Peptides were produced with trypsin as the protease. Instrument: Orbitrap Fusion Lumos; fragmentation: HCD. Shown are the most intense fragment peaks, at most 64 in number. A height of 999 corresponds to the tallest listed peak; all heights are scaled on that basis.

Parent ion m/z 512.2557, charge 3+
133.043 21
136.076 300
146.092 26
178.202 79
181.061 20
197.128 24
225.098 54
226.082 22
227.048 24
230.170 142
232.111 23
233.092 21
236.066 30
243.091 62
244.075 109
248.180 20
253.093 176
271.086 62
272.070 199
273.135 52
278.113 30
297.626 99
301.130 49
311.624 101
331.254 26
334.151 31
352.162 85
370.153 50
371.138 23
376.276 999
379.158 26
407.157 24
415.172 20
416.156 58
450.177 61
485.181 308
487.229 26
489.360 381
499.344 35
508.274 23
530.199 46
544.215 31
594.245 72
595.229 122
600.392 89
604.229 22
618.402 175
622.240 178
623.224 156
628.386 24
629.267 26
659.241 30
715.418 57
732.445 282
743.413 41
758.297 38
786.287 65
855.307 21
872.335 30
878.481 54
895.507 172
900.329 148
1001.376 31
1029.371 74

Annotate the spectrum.
* 376.276 = y1 +K(+229.16)
* 489.360 = y2 +I
* 618.402 = y3 +E
* 732.445 = y4 +N
* 895.507 = y5 +Y
* 600.392 = y3-H2O
* 715.418 = y4-NH3
* 878.481 = y5-NH3
* 508.274 = y6-NH3++
* 271.086 = b2-H2O
* 272.070 = b2-NH3
* 370.153 = b3-H2O
* 371.138 = b3-NH3
* 485.181 = b4-H2O
* 622.240 = b5-H2O
* 623.224 = b5-NH3
* 311.624 = b5-H2O++
* 786.287 = b6-NH3
* 900.329 = b7-NH3
* 450.177 = b7-H2O++
* 1029.371 = b8-NH3
* 225.098 = internal DH-CO
* 253.093 = internal DH
* 273.135 = internal HY-CO
* 278.113 = internal YN
* 301.130 = internal HY
* 352.162 = internal VDH
* 407.157 = internal YNE
* 415.172 = internal HYN
* 416.156 = internal DHY
* 530.199 = internal DHYN
* 544.215 = internal HYNE
* 133.043 = imm. C(cam)
* 136.076 = imm. Y
* 230.170 = cleaved tag

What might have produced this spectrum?
QC(+57.02)VDHYNEIK(+229.16)
Conf.: 99%
Other candidates: -

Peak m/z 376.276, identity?
The annotation at m/z 376.276 is y1, which stands for the last residue (K), charge 1+.

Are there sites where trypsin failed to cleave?
None.

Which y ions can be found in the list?
y1, y2, y3, y4 and y5.